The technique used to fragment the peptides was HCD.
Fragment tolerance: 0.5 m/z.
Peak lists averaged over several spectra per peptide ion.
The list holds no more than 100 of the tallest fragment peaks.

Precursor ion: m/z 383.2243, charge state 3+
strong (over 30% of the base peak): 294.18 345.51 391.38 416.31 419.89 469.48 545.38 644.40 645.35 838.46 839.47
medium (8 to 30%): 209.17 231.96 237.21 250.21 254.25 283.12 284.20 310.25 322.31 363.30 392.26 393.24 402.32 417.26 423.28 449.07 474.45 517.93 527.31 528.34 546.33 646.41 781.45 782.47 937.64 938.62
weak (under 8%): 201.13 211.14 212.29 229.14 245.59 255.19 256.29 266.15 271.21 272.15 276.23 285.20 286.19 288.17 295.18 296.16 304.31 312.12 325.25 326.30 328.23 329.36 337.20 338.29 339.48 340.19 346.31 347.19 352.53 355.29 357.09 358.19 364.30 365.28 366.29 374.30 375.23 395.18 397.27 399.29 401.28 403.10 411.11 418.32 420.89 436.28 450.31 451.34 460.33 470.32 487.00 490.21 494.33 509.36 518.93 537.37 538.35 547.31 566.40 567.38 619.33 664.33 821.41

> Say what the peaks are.
y2 (288.17) | y4 (416.31) | y5 (545.38) | y6 (644.40) | y7 (781.45) | y7 2+ (391.38) | y8 (838.46) | y8 2+ (419.89) | y9 (937.64) | y9 2+ (469.48) | y10 2+ (517.93) | b2 (211.14) | b3 (310.25) | b8 2+ (402.32) | y4-NH3 (399.29) | y5-H2O (527.31) | y10 3+ or y3 (345.51) | y4 isotope (417.26) | y5 isotope (546.33) | y6 isotope (645.35) | y7 isotope (782.47) | y8 isotope (839.47) | y9 isotope (938.62)

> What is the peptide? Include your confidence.
IPVGHVEAGLR 99%

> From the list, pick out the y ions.
y2, y4, y5, y6, y7, y8, y9 and y10.

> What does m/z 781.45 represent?
m/z 781.45 is y7: the last 7 residues (HVEAGLR), charge 1+.